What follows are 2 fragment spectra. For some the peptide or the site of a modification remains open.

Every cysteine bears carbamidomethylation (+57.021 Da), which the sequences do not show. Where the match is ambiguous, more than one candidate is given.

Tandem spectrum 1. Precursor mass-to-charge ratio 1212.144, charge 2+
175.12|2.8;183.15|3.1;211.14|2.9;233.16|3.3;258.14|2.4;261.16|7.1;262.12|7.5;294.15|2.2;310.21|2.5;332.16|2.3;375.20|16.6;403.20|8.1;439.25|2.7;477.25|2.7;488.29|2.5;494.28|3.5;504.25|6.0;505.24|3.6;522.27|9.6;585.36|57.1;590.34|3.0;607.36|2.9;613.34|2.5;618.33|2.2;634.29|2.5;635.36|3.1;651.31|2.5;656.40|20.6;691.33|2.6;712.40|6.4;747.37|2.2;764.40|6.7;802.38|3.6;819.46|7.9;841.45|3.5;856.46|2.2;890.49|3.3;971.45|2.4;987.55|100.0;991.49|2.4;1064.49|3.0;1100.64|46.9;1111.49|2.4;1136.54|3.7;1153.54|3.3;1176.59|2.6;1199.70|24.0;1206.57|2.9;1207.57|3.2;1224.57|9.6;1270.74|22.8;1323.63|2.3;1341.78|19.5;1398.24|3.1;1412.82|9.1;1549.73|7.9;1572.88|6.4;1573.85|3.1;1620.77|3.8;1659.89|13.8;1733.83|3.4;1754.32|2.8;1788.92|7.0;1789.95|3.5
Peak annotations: y5 = 585.36, y6 +A = 656.40, y7 +Y = 819.46, y8 +A = 890.49, y9 +P = 987.55, y10 +I = 1100.64, y11 +V = 1199.70, y12 +A = 1270.74, y13 +A = 1341.78, y14 +A = 1412.82, y16 +SC = 1659.89, y17 +E = 1788.92, b2 +LF = 261.16, b3 +N = 375.20, b4 +F = 522.27, b5 +L = 635.36, b6 +E = 764.40, b10 = 1153.54, b11 +A = 1224.57, b12 +V = 1323.63, y2-H2O = 258.14, b4-NH3 = 505.24, b5-NH3 = 618.33, b6-NH3 = 747.37, b9-H2O = 1064.49, b11-H2O = 1206.57, a2 = 233.16, a4 = 494.28, a5 = 607.36, int IP-CO = 183.15, int IP = 211.14, int FN = 262.12, int VIP = 310.21, int PAY = 332.16, int PAYA = 403.20, int PIVE = 439.25, int NFLE = 504.25, int PAYAPI = 613.34, b11-H2O iso1 = 1207.57
Leading candidate: LFNFLESCAAAVIPAYAPIVEK
Probability: 75%
Measured neutral mass: 2422.273 Da

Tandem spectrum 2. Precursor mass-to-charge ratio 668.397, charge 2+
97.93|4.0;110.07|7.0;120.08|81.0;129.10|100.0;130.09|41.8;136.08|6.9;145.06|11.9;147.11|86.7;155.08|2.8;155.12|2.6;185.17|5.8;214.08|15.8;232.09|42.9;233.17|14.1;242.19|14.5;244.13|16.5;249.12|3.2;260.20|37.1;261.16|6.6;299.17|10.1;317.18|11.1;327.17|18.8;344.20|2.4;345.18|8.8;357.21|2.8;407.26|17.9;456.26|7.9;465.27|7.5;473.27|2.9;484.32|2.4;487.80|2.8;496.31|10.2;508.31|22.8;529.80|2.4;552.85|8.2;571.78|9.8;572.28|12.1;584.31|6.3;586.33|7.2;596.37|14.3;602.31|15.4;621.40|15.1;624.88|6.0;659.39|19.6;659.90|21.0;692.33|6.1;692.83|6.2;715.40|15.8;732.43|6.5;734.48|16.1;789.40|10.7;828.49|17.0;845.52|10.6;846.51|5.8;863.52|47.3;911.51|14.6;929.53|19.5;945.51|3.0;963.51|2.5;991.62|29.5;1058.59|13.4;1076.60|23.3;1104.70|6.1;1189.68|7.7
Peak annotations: y1 +K = 147.11, y2 +I = 260.20, y3 +F = 407.26, y4 +T = 508.31, y5 +L = 621.40, y6 +I = 734.48, y7 +E = 863.52, y8 +K = 991.62, y8++ = 496.31, y9 +L = 1104.70, y9++ = 552.85, y10++ +S = 596.37, y11++ +G = 624.88, b2 +SG = 145.06, b3 +S = 232.09, b4 +L = 345.18, b5 +K = 473.27, b6 +E = 602.31, b7 +I = 715.40, b8 +L = 828.49, b9 +T = 929.53, b9++ = 465.27, b10 +F = 1076.60, b11 +I = 1189.68, y1-H2O = 129.10, y1-NH3 = 130.09, y2-H2O = 242.19, y8-NH3++ = 487.80, b3-H2O = 214.08, b4-H2O = 327.17, b6-H2O = 584.31, b9-H2O = 911.51, b9-H2O++ = 456.26, b10-H2O = 1058.59, b10-H2O++ = 529.80, a4 = 317.18, prec-H2O++ = 659.39, int FI-CO = 233.17, int TF = 249.12, int FI = 261.16, F immonium = 120.08, prec-H2O++ iso1 = 659.90
Leading candidate: SGSLKEILTFIK
Probability: 75%
Measured neutral mass: 1334.779 Da

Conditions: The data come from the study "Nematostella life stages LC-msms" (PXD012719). Sample organism: Nematostella vectensis. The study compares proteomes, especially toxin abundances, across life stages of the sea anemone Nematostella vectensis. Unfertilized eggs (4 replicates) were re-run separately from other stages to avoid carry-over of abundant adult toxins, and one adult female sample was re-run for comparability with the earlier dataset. enzyme=trypsin. Instrument = Q Exactive; fragmentation = HCD.